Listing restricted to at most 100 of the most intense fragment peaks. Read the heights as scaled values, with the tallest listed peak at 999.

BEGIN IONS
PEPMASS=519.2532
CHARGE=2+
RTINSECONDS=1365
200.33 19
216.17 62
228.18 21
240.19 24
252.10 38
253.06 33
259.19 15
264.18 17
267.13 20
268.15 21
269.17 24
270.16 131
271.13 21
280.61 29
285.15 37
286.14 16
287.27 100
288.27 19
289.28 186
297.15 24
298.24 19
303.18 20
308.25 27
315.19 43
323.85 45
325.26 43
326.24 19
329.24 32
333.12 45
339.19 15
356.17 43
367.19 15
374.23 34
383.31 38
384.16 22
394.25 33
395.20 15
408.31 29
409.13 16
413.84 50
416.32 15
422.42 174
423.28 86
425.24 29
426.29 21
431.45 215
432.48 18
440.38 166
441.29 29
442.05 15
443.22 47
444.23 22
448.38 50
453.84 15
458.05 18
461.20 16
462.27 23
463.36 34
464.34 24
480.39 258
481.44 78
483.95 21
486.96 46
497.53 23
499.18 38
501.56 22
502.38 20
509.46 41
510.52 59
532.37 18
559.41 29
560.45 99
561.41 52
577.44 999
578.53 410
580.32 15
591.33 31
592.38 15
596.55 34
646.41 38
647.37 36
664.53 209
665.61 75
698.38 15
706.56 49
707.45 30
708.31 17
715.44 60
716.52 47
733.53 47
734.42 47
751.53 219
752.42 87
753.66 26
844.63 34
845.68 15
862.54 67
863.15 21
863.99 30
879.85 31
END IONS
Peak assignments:
| m/z | ion |
|---|---|
| 269.17 | b3-H2O |
| 270.16 | y2 or b3-NH3 |
| 287.27 | b3 |
| 289.28 | y5^2+ |
| 356.17 | b4-H2O |
| 374.23 | b4 |
| 383.31 | y3 |
| 431.45 | y8-H2O^2+ |
| 440.38 | y8^2+ |
| 463.36 | y4-NH3 |
| 480.39 | y4 |
| 481.44 | y4 iso1 |
| 560.45 | y5-NH3 |
| 577.44 | y5 |
| 578.53 | y5 iso1 |
| 646.41 | y6-H2O |
| 664.53 | y6 |
| 665.61 | y6 iso1 |
| 733.53 | y7-H2O |
| 734.42 | y7-NH3 |
| 751.53 | y7 |
| 752.42 | y7 iso1 |
| 862.54 | y8-NH3 |
Sequence: SAQSSPPLNH - confident, 99%
Modifications: none
Matched intensity: 60%
Backbone bonds with an ion: 6 of 9
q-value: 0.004
Observed mass: 1036.492 Da

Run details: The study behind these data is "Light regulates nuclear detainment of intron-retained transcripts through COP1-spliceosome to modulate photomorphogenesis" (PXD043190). The origin of the sample is Arabidopsis thaliana. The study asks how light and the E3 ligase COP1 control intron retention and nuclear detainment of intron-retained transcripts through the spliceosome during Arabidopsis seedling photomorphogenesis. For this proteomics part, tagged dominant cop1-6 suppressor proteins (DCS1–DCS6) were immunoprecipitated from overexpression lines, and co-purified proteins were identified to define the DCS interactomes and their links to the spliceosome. Experimental condition: genotype: DCS4 overexpression (Flag tag); treatment: immunoprecipitation bait DCS4 (Flag tag). Digestion protease: trypsin. The mass spectrometer used was Orbitrap Fusion, with HCD as the fragmentation method. Expect fragment mass errors of up to 0.5 m/z.